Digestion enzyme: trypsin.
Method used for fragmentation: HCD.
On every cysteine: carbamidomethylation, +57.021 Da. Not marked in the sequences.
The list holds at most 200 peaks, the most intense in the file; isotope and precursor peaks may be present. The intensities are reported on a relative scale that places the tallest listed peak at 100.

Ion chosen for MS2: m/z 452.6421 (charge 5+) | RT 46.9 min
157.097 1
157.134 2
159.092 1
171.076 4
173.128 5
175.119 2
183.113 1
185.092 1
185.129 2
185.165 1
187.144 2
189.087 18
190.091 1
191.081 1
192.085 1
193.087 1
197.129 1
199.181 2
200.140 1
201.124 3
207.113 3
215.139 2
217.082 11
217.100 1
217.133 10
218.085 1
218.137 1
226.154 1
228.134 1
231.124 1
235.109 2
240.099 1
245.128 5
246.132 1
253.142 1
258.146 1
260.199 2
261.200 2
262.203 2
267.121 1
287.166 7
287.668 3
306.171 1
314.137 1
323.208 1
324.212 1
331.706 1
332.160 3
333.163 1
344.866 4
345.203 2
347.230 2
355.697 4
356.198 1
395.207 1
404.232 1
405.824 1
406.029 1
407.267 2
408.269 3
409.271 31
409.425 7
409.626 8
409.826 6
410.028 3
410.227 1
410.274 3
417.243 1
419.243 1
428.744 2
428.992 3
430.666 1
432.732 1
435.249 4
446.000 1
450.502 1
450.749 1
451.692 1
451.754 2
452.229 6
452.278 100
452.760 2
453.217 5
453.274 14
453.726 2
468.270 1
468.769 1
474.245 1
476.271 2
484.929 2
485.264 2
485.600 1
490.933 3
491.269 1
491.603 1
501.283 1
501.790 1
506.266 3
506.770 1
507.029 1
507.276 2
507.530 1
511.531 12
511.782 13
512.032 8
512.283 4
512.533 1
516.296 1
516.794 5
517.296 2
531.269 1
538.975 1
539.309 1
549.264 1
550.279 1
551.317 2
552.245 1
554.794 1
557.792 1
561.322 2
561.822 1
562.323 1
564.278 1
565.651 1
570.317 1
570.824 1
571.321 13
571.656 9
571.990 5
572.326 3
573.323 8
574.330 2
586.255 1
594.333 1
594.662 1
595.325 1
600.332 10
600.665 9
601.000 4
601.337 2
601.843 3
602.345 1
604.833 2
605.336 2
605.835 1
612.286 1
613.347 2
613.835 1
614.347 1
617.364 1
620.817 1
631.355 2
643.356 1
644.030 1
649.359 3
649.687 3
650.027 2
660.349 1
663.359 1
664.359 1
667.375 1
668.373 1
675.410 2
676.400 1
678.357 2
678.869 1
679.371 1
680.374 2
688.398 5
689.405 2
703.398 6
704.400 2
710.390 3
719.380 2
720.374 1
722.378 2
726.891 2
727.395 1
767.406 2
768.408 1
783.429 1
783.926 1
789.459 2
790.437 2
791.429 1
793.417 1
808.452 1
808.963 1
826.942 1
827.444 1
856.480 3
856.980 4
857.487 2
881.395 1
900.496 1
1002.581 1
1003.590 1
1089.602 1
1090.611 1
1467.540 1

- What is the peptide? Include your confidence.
  SEPFSPSLRPEPPKHPESIK - 99%

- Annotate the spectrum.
  y2 +IK at 260.199 | y3 +S at 347.230 | y4 +E at 476.271 | y5 +P at 573.323 | y5++ at 287.166 | y6 +H at 710.390 | y6++ at 355.697 | y8++ +PK at 468.270 | y9++ +P at 516.794 | y9+++ at 344.866 | y14+++ at 538.975 | y15++ +P at 856.480 | y15+++ at 571.321 | y16+++ +S at 600.332 | y17+++ +F at 649.359 | y18^5 +P at 409.425 | b2 +SE at 217.082 | b3 +P at 314.137 | a2 at 189.087 | PPK internal at 323.208 | PFS internal at 332.160 | PSLRPE internal at 680.374 | a2 isotope at 190.091 | b2 isotope at 218.085 | y5++ isotope at 287.668 | PFS internal isotope at 333.163 | y9+++ isotope at 345.203 | y6++ isotope at 356.198 | y18^5 isotope at 409.626 | y18^5 2nd isotope at 409.826 | y18^5 3rd isotope at 410.028 | y9++ isotope at 517.296 | y14+++ isotope at 539.309 | y15+++ isotope at 571.656 | y15+++ 2nd isotope at 571.990 | y15+++ 3rd isotope at 572.326 | y5 isotope at 574.330 | y16+++ isotope at 600.665 | y16+++ 2nd isotope at 601.000 | y16+++ 3rd isotope at 601.337 | y15++ isotope at 856.980 | y15++ 2nd isotope at 857.487